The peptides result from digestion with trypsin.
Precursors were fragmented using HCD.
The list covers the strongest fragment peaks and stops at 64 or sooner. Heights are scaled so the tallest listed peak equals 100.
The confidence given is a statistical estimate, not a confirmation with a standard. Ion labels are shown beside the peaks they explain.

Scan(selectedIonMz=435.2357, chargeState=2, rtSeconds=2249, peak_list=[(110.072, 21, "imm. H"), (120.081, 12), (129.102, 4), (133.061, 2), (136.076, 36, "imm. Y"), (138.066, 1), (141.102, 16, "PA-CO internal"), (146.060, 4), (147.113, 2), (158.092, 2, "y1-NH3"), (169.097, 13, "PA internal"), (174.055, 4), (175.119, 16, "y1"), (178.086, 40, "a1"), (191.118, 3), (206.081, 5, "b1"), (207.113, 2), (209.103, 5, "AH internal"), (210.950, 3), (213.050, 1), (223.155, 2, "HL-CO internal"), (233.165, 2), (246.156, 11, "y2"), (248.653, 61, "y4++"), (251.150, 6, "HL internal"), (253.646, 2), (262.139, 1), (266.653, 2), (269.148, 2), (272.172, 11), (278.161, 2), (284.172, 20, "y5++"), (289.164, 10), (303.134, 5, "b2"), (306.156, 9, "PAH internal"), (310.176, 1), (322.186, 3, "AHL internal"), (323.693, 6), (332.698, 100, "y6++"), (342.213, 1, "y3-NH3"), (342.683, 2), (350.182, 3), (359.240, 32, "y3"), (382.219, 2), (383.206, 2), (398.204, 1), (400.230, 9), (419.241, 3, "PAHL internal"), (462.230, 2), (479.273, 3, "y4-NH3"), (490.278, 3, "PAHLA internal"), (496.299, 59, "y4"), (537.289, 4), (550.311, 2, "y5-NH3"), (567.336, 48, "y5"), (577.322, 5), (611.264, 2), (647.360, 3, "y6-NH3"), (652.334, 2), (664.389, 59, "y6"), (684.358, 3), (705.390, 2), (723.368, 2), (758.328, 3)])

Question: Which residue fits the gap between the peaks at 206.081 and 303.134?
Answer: The spacing comes out at 97.053. That corresponds to proline (P), residue mass 97.053.

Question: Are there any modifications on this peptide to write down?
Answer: Yes. Modification(s): acetylation on the N-terminus.

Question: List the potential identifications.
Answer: (ac)-YPAHLAR [0.99]

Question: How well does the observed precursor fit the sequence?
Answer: The m/z calculates to 435.2350, so the error is +1.5 ppm.

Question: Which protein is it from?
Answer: dCTP pyrophosphatase 1 (DCTPP1, Q9H773), residues 129 to 135.

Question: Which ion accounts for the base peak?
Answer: That peak, m/z 332.698, is y6++: the last 6 residues (PAHLAR), charge 2+.